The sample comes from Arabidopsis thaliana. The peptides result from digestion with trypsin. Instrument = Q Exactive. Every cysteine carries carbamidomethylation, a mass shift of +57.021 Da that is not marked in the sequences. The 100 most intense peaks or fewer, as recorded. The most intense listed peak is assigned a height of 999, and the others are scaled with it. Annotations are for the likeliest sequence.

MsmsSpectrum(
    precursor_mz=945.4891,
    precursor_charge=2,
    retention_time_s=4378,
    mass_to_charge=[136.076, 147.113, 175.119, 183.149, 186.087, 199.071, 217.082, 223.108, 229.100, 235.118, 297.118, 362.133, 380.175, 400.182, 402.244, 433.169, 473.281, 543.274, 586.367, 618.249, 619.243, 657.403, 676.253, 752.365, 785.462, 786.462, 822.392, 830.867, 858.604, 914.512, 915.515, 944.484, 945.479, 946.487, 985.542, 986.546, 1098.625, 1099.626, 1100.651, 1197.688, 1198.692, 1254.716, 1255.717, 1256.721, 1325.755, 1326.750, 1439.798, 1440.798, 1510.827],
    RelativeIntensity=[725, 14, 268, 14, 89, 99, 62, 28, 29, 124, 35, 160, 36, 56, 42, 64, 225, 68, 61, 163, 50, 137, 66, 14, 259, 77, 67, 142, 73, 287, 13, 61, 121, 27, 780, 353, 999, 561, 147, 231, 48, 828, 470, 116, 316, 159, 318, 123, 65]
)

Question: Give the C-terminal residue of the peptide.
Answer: That is arginine (R).

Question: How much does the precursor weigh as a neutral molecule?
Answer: A neutral mass of 1888.964 Da follows from (m/z − 1.00728) × 2.

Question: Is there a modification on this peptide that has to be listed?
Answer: No, none to report.

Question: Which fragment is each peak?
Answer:
ion	m/z
Imm-Y	136.076
y1	175.119
int. AN	186.087
b2-H2O	199.071
b2	217.082
b3-H2O	362.133
int. AEQA	400.182
y3	402.244
b4-H2O	433.169
y4	473.281
y5	586.367
b6-H2O	618.249
y6	657.403
b7-NH3	676.253
y7	785.462
y7 M+1	786.462
y8	914.512
y8 M+1	915.515
y9	985.542
y9 M+1	986.546
y10	1098.625
y10 M+1	1099.626
y11	1197.688
y11 M+1	1198.692
y12	1254.716
y12 M+1	1255.717
y12 M+2	1256.721
y13	1325.755
y13 M+1	1326.750
y14	1439.798
y14 M+1	1440.798
y15	1510.827

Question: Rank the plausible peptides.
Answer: ESYANAGVIAEQAIAQVR
Reliability: high, 99%

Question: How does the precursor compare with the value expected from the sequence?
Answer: The calculated m/z is 945.4894, so the error is -0.3 ppm.

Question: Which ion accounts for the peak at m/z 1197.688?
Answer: The peak at m/z 1197.688 belongs to y11, i.e. the last 11 residues (VIAEQAIAQVR), charge 1+.